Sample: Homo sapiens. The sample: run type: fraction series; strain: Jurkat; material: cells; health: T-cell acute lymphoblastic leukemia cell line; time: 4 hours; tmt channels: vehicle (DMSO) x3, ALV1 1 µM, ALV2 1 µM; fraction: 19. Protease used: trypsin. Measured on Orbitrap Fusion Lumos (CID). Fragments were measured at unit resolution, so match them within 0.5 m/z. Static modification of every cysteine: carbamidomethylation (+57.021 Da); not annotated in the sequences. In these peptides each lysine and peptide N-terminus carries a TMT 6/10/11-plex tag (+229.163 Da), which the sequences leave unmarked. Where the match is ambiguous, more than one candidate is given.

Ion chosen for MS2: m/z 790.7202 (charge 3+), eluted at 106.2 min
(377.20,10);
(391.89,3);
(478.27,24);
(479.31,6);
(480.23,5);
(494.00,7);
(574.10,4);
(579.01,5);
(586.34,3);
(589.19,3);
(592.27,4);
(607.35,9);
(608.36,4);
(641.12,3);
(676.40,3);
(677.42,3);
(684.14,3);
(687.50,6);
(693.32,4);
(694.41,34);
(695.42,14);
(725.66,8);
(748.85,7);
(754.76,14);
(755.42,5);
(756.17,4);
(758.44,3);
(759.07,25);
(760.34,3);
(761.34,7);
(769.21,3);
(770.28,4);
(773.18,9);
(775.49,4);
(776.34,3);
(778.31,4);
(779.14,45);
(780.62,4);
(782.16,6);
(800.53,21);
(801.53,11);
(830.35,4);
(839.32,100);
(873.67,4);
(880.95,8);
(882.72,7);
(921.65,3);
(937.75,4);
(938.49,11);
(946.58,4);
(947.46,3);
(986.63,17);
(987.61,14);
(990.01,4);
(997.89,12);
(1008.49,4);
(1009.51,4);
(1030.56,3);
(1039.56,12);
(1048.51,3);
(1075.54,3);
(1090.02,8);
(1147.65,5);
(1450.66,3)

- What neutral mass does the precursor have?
  2369.139 Da, which is the difference m/z − 1.00728 multiplied by 3.

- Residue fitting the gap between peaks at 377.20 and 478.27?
  Subtraction gives 101.07, which matches the residue mass of threonine (T) (101.05).

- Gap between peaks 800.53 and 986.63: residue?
  The gap amounts to 186.10; the matching residue is tryptophan (W) at residue mass 186.08.

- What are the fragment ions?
  377.20 = y3, 478.27 = y4, 479.31 = y4 13C, 586.34 = b3, 607.35 = y5, 608.36 = y5 13C, 676.40 = y6-H2O, 687.50 = b4, 694.41 = y6, 695.42 = y6 13C, 725.66 = b10++, 775.49 = y7-H2O, 800.53 = b5, 801.53 = b5 13C, 839.32 = b12++, 921.65 = y8, 986.63 = b6, 987.61 = b6 13C, 1008.49 = y9

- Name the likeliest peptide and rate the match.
    EVQTLWCTDSQVSETTTR	0.99

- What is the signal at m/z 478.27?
  For m/z 478.27, the assignment is y4: the last 4 residues (TTTR), charge 1+.